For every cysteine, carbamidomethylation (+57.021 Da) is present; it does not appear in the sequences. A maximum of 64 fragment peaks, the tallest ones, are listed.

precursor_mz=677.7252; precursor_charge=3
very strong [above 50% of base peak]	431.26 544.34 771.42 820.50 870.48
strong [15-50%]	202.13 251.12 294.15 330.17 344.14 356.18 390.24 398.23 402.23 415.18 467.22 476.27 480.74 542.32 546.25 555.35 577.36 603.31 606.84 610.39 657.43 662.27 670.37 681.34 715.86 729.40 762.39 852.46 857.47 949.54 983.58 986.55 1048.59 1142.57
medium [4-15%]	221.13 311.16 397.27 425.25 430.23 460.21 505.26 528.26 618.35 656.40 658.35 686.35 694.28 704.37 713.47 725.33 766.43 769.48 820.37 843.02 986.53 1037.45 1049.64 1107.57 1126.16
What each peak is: 330.17 is LTD internal | 390.24 is YLL internal | 402.23 is y7-NH3(2+) | 430.23 is SQLT internal | 431.26 is y4 | 544.34 is y5 | 555.35 is b5 | 656.40 is b6 | 657.43 is y6 | 771.42 is b7 | 820.50 is y7 | 870.48 is b8 | 949.54 is y8 | 983.58 is b9 | 1048.59 is y9
Likeliest peptide: LLSQLTDVIVEYLLGQVK, secure, 99%
Modified residues: none | Molecular formula: C94H159N21O28 | Theoretical neutral mass: 2030.1663 Da | Precursor mass error: -6.2 ppm | Matched intensity: 43% | Bond coverage: 10 of 17 | Measured neutral mass: 2030.154 Da | Order taken from the database: L1-L5, G15-K18

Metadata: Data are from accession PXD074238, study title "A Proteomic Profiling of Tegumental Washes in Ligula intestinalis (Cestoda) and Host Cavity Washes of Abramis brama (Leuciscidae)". Digestion was done with trypsin. Data acquired on timsTOF Pro.